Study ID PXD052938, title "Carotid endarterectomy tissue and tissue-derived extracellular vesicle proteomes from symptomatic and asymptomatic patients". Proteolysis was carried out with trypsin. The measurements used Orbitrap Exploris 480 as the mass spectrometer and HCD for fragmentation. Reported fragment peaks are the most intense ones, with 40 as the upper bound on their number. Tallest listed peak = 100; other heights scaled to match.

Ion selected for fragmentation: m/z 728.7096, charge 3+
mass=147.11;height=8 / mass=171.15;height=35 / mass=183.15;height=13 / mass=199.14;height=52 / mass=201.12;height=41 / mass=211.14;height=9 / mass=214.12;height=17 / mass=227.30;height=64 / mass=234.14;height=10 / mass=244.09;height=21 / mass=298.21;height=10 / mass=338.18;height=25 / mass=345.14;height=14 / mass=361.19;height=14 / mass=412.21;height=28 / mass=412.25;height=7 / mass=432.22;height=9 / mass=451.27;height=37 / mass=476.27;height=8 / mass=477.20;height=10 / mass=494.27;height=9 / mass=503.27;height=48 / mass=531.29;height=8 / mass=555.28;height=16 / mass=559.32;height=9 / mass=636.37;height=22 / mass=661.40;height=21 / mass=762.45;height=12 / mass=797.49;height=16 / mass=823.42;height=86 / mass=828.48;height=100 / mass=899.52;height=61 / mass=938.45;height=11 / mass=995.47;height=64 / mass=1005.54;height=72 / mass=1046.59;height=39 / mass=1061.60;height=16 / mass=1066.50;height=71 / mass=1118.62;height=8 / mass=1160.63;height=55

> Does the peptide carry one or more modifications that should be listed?
No.

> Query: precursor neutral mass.
The value is 2183.107 Da, the product of (m/z − 1.00728) and 3.

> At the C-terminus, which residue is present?
Lysine (K).

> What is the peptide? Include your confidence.
1) SLHIPLTQDIAGDPSYEISK [99%]

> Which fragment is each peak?
y1 = 147.11 | internal-IP-CO = 183.15 | b2 = 201.12 | internal-IP = 211.14 | y2 = 234.14 | internal-QD = 244.09 | b3 = 338.18 | internal-TQD = 345.14 | y7^2+ = 412.21 | b4 = 451.27 | y4 = 476.27 | internal-PSYE = 477.20 | b9-H2O^2+ = 494.27 | b9^2+ = 503.27 | internal-PLTQD = 555.28 | b6 = 661.40 | b7 = 762.45 | y7 = 823.42 | y8 = 938.45 | y9 = 995.47 | b9 = 1005.54 | y10 = 1066.50 | b10 = 1118.62
Looks chimeric with: VVVNFAPTIQEIK (2+), giving b2 = 199.14 | b3 = 298.21 | b4 = 412.25 | b5 = 559.32 | y7 = 828.48 | y8 = 899.52 | y9 = 1046.59 | y10 = 1160.63